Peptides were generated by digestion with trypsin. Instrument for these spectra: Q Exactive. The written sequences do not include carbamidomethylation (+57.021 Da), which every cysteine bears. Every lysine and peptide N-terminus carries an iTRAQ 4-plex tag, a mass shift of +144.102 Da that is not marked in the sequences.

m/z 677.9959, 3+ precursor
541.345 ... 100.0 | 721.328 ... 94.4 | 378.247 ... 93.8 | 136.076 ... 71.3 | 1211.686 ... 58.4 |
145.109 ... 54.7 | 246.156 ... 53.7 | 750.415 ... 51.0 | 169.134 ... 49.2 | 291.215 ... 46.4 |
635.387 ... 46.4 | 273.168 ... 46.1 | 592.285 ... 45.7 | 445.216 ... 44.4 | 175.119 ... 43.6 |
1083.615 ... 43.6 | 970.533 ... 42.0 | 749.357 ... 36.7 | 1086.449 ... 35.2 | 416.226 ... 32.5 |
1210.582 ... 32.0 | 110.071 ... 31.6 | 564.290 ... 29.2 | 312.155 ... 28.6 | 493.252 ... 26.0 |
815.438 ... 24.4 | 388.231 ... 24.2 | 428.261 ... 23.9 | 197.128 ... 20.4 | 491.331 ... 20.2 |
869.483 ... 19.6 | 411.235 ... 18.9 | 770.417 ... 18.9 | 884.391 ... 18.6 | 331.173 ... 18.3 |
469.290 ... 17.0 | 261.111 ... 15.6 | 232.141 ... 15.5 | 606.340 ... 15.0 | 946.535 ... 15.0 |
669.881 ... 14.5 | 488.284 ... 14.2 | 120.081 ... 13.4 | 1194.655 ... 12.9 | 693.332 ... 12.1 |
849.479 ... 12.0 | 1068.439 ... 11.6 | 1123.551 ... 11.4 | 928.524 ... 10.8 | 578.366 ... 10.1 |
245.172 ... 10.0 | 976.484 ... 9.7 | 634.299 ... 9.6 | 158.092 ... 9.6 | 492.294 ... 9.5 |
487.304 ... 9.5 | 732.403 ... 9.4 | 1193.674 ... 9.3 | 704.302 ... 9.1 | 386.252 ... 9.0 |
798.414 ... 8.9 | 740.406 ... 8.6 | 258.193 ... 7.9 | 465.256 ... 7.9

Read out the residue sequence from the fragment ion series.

The precursor, m/z 677.9959 with charge state 3+, has neutral mass 2030.966 Da.

From a start of water plus a proton (19.018), the y ions read from the C-terminal end:
y1 291.215: +272.197 = K(+144.10)
y2 378.247: +87.032 = S
y3 491.331: +113.084 = L/I
y4 578.366: +87.035 = S
y5 635.387: +57.021 = G
y6 750.415: +115.028 = D
y7 849.479: +99.064 = V
y8 946.535: +97.056 = P
Between the last y ion and the whole peptide (MH+): 1085.44 = a stretch of undetermined residues

The b ladder begins at 1.007 (a proton) and is read from the N-terminus:
b ion 331.173: +330.166 = possibly W, or A + D, or E + G, after taking off the terminal +144.10
b ion 445.216: +114.043 = N
b ion 592.285: +147.069 = F
b ion 721.328: +129.043 = E
b ion 884.391: +163.063 = Y
b ion 1086.449: +202.058 = possibly A + M, or D + S

So far the sequence reads [gap 330.166]NFEY[gap 202.058]PVDGSLSK, with masses in place of the unread parts. Read L as L or I.

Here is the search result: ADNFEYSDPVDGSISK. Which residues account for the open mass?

330.166 Da is (itraq4)-AD, whose residues add up to 330.166.
202.058 Da is SD, whose residues add up to 202.059.
The whole peptide comes to 2030.968 Da, against 2030.966 measured.

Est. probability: 0.99
Fragment annotation: 721.33 = b5, 378.25 = y2, 136.08 = immonium Y, 145.11 = intact tag, 750.42 = y6, 291.22 = y1, 635.39 = y5, 592.29 = b4, 445.22 = b3, 1086.45 = b8, 564.29 = a4, 312.16 = int DPV, 491.33 = y3, 884.39 = b6, 331.17 = b2, 946.54 = y8, 120.08 = immonium F, 693.33 = a5, 849.48 = y7, 1068.44 = b8-H2O, 928.52 = y8-H2O, 578.37 = y4, 732.40 = y6-H2O, 704.30 = b5-NH3, 465.26 = y8-NH3++